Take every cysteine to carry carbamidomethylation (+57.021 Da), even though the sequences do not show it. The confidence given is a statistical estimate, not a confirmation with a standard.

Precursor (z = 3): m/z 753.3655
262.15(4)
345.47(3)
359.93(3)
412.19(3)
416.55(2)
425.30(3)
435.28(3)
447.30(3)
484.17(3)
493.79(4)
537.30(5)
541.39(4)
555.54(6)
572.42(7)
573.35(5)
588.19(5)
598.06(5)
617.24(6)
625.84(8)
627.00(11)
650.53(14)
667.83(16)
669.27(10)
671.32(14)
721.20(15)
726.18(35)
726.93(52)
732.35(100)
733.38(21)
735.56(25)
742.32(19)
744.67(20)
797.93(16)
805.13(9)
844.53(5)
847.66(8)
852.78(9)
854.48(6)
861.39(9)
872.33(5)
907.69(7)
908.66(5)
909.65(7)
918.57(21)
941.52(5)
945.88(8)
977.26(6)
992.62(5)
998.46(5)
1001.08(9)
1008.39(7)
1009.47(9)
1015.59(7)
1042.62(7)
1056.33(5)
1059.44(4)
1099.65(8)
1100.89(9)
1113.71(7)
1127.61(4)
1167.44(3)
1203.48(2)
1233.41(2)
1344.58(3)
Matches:
* TEELNRE[Methyl]VAGHTEQLQM[Oxidation]SR - tentative
* TE[Methyl]ELNREVAGHTEQLQM[Oxidation]SR - speculative
* TEE[Methyl]LNREVAGHTEQLQM[Oxidation]SR - speculative
* TEELNR[Methyl]EVAGHTEQLQM[Oxidation]SR - speculative
Positional isomers that this scan does not fully resolve.
Protein match: Keratin, type I cytoskeletal 19 (KRT19, P08727)
Measured neutral mass: 2257.075 Da
Annotated peaks (best match): 262.15 [y2], 537.30 [y4], 625.84 [b11++], 650.53 [y5], 667.83 [b12-NH3++ or b12-H2O++], 726.18 [b6-NH3], 805.13 [b14++], 852.78 [b15-H2O++ or b15-NH3++], 861.39 [b15++], 1008.39 [y8], 1042.62 [b18++], 1113.71 [b10]

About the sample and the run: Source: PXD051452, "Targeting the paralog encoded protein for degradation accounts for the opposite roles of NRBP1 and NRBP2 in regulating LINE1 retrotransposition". The sample comes from Homo sapiens. Experimental condition: strain: MCF-7; material: cells; extract: immunoprecipitate, in-gel trypsin digest. For digestion, trypsin was used. Low-resolution MS/MS; allow 0.5 m/z on fragment masses.